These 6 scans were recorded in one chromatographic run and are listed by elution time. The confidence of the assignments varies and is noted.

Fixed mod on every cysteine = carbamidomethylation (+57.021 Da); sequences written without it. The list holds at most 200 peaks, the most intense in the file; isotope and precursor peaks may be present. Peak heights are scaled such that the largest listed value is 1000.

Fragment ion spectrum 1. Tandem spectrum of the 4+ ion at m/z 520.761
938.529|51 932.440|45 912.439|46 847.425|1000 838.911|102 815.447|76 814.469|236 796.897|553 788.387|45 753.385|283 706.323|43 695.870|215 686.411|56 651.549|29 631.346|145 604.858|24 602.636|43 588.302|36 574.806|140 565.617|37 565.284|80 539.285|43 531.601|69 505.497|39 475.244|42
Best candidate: AVSETSDELAKWYGPDRR
Estimated confidence: 90%
Share of listed intensity explained: 80%; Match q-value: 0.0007
Peak labels: 475.244 [y7++], 531.601 [y13+++], 539.285 [y8++], 565.284 [y14+++], 565.617 [y14+++ 13C], 574.806 [y9++], 631.346 [y10++], 695.870 [y11++], 753.385 [y12++], 788.387 [y13-NH3++], 796.897 [y13++], 838.911 [y14-NH3++], 847.425 [y14++], 932.440 [y7-NH3]

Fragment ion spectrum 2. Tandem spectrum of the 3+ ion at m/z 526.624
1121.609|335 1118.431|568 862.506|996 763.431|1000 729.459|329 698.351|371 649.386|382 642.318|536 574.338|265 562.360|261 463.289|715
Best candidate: GPEFATIVNSVTSKK
Estimated confidence: 90%
Share of listed intensity explained: 69%; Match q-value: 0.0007; Taxon: Arabidopsis thaliana
Peak labels: 463.289 [y4], 562.360 [y5], 574.338 [y11++], 649.386 [y6], 698.351 [b7-H2O], 763.431 [y7], 862.506 [y8]

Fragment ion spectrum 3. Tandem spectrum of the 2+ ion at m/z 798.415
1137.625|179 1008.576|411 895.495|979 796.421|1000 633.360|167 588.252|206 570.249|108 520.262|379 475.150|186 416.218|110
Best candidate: LTDEEIVYISQSAK
Estimated confidence: 90%
Share of listed intensity explained: 85%; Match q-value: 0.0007; Taxon: Arabidopsis thaliana
Peak labels: 416.218 [y4-NH3], 570.249 [b5-H2O], 588.252 [b5], 633.360 [y6], 796.421 [y7], 895.495 [y8], 1008.576 [y9], 1137.625 [y10]

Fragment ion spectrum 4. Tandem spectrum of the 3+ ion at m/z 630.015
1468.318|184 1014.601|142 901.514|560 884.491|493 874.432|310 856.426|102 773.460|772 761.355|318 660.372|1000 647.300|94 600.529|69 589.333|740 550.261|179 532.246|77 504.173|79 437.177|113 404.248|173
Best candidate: GGPISYADIIQLAGQSAVK
Estimated confidence: 90%
Share of listed intensity explained: 85%; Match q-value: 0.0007
Peak labels: 404.248 [y4], 589.333 [y6], 660.372 [y7], 761.355 [b8], 773.460 [y8], 856.426 [b9-H2O], 874.432 [b9], 884.491 [y9-NH3], 901.514 [y9], 1014.601 [y10]

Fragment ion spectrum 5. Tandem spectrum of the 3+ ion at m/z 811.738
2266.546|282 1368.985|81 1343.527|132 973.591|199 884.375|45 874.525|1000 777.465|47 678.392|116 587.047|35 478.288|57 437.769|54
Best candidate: LGMM[+15.9949]SFFEEDGTVVPVTVVGFR
Estimated confidence: 30%
Other candidates: LGM[+15.9949]MSFFEEDGTVVPVTVVGFR 30%
Peak labels under the best match: 437.769 [y8++], 478.288 [y9-H2O++], 678.392 [y6], 777.465 [y7], 874.525 [y8], 973.591 [y9], 1343.527 [b12-H2O]

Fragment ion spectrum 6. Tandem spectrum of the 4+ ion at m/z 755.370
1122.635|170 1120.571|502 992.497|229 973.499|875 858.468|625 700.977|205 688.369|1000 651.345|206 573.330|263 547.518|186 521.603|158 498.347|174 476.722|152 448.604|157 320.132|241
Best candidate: GFDPFGLGKPAEYLQYDFDGLDQNLAK
Estimated confidence: 60%
Peak labels: 320.132 [b3], 573.330 [y5], 688.369 [y6], 858.468 [y8], 973.499 [y9], 1120.571 [y10]

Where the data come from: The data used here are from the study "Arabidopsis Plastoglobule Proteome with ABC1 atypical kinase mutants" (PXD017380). The sample is from Arabidopsis thaliana. The sample: strain: Col-0; time: 2.5 weeks growth; medium: soil, 16 hour photoperiod. Proteolysis was carried out with trypsin. The peptides were measured on Q Exactive.